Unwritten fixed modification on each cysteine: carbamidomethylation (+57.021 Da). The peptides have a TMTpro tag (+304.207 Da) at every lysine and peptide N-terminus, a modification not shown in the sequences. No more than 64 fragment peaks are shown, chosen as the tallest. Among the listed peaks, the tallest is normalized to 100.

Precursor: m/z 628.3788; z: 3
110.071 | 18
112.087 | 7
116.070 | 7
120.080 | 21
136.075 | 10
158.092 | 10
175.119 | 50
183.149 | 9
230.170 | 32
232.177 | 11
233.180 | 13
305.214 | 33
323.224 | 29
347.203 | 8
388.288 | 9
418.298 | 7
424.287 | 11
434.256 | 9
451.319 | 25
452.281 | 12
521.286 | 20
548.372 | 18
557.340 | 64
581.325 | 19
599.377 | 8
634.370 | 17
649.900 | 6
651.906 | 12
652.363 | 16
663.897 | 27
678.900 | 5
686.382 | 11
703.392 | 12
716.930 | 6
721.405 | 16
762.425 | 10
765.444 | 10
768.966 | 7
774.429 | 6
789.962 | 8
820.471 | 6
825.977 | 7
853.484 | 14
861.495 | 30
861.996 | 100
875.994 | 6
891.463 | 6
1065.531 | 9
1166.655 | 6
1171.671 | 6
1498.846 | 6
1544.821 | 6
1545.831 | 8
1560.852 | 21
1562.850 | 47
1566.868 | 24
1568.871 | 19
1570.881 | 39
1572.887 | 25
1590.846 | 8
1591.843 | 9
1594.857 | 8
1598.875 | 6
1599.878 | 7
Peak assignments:
175.119: y1
347.203: y3
557.340: y5
686.382: y6
651.906: y9++
452.281: b1
581.325: b2
652.363: b3
765.444: b4
599.377: b5++
663.897: b6++
768.966: b8++
158.092: y1-NH3
424.287: a1
112.087: imm R-NH3
120.080: imm F
305.214: cleaved tag
Candidate: FEALKEPLATR, confident, 99%
Molecular formula: C74[13C]14H145N17[15N]4O23 | Precursor mass error: -1.5 ppm | From protein: Spectrin alpha chain, erythrocytic 1 (SPTA1, P02549) | Residues: 775-785 | Organism: Homo sapiens

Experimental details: The sample was taken from Homo sapiens. Digest: trypsin. Run on Orbitrap Exploris 480, fragmented with HCD.